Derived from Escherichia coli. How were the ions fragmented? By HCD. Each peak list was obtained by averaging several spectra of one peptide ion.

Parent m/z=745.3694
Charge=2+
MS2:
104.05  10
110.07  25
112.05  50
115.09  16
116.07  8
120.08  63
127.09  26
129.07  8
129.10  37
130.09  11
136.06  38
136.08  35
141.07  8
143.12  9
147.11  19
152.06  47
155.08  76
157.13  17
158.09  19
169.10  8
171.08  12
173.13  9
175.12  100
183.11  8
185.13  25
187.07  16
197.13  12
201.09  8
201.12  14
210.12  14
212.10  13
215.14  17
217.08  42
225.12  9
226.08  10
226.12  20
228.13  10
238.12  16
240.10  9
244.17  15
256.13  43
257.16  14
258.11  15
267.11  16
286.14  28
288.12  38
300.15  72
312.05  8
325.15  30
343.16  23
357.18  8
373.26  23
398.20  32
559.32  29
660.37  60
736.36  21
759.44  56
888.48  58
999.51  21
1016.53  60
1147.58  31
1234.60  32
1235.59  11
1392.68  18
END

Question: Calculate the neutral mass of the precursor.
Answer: Neutral mass = 2 × (m/z − 1.00728) = 1488.724 Da.

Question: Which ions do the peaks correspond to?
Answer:
  175.12 y1 +R
  373.26 y3 +VV
  559.32 y5 +GE
  660.37 y6 +T
  759.44 y7 +V
  888.48 y8 +E
  1016.53 y9 +Q
  1147.58 y10 +M
  1234.60 y11 +S
  1392.68 y13 +GT
  155.08 b2 +PG
  256.13 b3 +T
  343.16 b4 +S
  158.09 y1-NH3
  257.16 y2-NH3
  999.51 y9-NH3
  238.12 b3-H2O
  325.15 b4-H2O
  127.09 a2
  228.13 a3
  736.36 parent-H2O(2+)
  173.13 int. VT-CO
  183.11 int. VT-H2O
  187.07 int. GE
  201.12 int. VT
  240.10 int. QE-H2O
  258.11 int. QE
  286.14 int. GEV
  288.12 int. TGE
  357.18 int. QEV
  104.05 M immonium
  1235.59 y11+i

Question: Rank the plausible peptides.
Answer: PGTSMQEVTGEVVR, probability 99%

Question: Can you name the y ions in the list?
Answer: y1, y3, y5, y6, y7, y8, y9, y10, y11 and y13.

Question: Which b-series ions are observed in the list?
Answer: b2, b3 and b4.

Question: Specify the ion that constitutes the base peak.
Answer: The ion at m/z 175.12 is y1, corresponding to the last residue (R), charge 1+.